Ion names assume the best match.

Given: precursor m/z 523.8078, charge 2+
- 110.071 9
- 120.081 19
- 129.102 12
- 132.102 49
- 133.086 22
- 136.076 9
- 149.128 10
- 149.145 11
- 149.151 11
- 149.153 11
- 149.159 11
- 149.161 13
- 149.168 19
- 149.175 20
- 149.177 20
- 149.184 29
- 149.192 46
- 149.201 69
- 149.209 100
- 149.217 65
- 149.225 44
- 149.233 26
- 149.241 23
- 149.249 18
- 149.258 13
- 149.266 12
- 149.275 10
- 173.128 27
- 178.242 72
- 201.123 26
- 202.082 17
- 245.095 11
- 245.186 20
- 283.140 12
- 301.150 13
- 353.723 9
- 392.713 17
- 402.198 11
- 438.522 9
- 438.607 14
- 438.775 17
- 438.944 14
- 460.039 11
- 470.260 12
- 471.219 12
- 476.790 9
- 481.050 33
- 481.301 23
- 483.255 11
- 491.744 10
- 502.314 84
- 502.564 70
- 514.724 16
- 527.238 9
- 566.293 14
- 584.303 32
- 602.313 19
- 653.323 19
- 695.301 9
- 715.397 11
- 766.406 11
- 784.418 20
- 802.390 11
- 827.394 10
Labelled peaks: y1 +I (132.102) | y2 +I (245.186) | b2 +NS (202.082) | b3 +V (301.150) | b4 +T (402.198) | b6 +SL (602.313) | b7 +L (715.397) | b3-H2O (283.140) | b5-H2O (471.219) | b6-H2O (584.303) | b8-H2O (784.418)
Top hit: NSVTSLLSII, 90%
Modified residues: none
Theoretical neutral mass: 1045.6019 Da
Matched intensity: 15%
Backbone bonds with an ion: 7 of 9
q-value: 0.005
Peptide ends: one end was not made by the enzyme
Residues whose order the peaks leave open: N1-S2, S5-L6

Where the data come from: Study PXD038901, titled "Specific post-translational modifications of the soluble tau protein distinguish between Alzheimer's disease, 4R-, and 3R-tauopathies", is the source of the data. This sample is of Homo sapiens origin. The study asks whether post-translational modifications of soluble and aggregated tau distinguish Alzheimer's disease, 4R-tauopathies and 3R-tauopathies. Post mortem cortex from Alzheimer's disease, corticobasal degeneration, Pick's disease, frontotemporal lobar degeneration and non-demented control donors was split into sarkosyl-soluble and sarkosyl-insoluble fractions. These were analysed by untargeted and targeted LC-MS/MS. Conditions of this sample: material: post mortem brain cortex. Proteins were digested with trypsin. Note that the data were acquired on Orbitrap Fusion Lumos with HCD fragmentation.